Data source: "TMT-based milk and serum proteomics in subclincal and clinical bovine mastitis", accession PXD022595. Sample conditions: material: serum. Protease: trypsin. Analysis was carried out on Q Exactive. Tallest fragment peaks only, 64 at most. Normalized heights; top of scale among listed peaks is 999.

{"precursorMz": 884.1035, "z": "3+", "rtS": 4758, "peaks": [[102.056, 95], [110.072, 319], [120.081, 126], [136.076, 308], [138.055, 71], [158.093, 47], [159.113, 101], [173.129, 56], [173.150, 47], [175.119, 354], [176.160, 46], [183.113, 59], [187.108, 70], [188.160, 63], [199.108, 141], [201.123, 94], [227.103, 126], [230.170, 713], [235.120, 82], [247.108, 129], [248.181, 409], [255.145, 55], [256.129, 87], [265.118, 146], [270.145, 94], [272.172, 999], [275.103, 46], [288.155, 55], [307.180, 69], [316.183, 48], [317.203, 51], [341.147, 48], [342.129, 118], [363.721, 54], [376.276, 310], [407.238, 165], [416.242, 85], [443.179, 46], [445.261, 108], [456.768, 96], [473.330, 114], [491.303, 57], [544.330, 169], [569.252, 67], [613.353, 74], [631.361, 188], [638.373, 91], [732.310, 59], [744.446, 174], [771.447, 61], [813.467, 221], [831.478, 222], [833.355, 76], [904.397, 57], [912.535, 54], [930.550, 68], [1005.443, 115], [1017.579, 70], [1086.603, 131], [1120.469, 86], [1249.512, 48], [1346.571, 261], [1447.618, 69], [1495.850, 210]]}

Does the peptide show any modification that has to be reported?
Yes. What should be reported: a TMT 6/10/11-plex tag on the N-terminus and carbamidomethylation on C20.

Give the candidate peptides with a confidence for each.
[TMT6plex]-SQVSLSVSSVTPEDTATYYC[Carbamidomethyl]AR, probability 0.99

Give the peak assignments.
* 175.119 = y1
* 569.252 = y4
* 732.310 = y5
* 833.355 = y6
* 904.397 = y7
* 1005.443 = y8
* 1120.469 = y9
* 1249.512 = y10
* 1346.571 = y11
* 1447.618 = y12
* 317.203 = b1
* 445.261 = b2
* 544.330 = b3
* 631.361 = b4
* 744.446 = b5
* 831.478 = b6
* 930.550 = b7
* 1017.579 = b8
* 158.093 = y1-NH3
* 613.353 = b4-H2O
* 813.467 = b6-H2O
* 912.535 = b7-H2O
* 1086.603 = b9-H2O
* 270.145 = internal-SLS-H2O
* 288.155 = internal-SLS
* 342.129 = internal-PED
* 443.179 = internal-TPED
* 102.056 = imm E
* 136.076 = imm Y
* 230.170 = tag ion